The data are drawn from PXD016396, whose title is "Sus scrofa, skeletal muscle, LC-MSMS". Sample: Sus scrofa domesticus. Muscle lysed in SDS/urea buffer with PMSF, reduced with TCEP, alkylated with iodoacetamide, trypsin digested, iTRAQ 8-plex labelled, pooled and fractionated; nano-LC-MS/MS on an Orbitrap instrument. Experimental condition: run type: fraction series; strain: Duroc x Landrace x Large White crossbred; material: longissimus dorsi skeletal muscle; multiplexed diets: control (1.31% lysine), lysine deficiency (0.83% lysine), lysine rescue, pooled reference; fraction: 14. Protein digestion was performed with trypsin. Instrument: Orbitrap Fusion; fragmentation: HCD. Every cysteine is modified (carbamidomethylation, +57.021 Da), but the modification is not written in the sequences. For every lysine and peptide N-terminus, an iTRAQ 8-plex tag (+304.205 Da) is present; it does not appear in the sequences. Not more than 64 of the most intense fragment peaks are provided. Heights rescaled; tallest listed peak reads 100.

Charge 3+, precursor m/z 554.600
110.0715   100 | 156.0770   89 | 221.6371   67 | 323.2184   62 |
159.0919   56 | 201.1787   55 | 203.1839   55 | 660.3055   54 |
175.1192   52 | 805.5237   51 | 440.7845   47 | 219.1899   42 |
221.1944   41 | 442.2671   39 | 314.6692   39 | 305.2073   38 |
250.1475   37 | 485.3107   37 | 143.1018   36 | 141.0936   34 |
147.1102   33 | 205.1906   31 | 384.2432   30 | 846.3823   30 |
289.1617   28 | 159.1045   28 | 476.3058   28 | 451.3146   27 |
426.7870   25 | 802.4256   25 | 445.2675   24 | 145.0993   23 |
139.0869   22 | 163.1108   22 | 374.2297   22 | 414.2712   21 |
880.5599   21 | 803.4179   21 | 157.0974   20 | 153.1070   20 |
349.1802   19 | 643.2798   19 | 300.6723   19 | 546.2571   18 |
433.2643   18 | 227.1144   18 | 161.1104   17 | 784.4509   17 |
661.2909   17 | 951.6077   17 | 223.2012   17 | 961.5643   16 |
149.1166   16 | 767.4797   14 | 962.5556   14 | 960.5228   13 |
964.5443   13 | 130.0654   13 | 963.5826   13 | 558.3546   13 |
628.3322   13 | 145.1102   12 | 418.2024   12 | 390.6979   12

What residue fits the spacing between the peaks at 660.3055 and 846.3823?
The step is 186.0768; tryptophan (W) has residue mass 186.0793 and matches it.

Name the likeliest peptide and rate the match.
HGESTWNQENR 99%

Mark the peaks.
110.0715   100 immonium H | 156.0770   89 ? | 221.6371   67 b1++ | 323.2184   62 ? |
159.0919   56 immonium W | 201.1787   55 ? | 203.1839   55 ? | 660.3055   54 y5+ |
175.1192   52 y1+ | 805.5237   51 ? | 440.7845   47 ? | 219.1899   42 ? |
221.1944   41 ? | 442.2671   39 b1+ | 314.6692   39 b3++ | 305.2073   38 ? |
250.1475   37 b2++ | 485.3107   37 ? | 143.1018   36 ? | 141.0936   34 ? |
147.1102   33 ? | 205.1906   31 ? | 384.2432   30 ? | 846.3823   30 y6+ |
289.1617   28 y2+ | 159.1045   28 ? | 476.3058   28 ? | 451.3146   27 ? |
426.7870   25 ? | 802.4256   25 ? | 445.2675   24 ? | 145.0993   23 ? |
139.0869   22 ? | 163.1108   22 ? | 374.2297   22 ? | 414.2712   21 a1+ |
880.5599   21 ? | 803.4179   21 ? | 157.0974   20 ? | 153.1070   20 ? |
349.1802   19 b4-H2O++ | 643.2798   19 y5-NH3+ | 300.6723   19 ? | 546.2571   18 y4+ |
433.2643   18 ? | 227.1144   18 ? | 161.1104   17 ? | 784.4509   17 ? |
661.2909   17 ? | 951.6077   17 ? | 223.2012   17 ? | 961.5643   16 ? |
149.1166   16 ? | 767.4797   14 ? | 962.5556   14 ? | 960.5228   13 ? |
964.5443   13 ? | 130.0654   13 ? | 963.5826   13 ? | 558.3546   13 ? |
628.3322   13 b3+ | 145.1102   12 ? | 418.2024   12 y3+ | 390.6979   12 ?

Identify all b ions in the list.
b1, b2 and b3.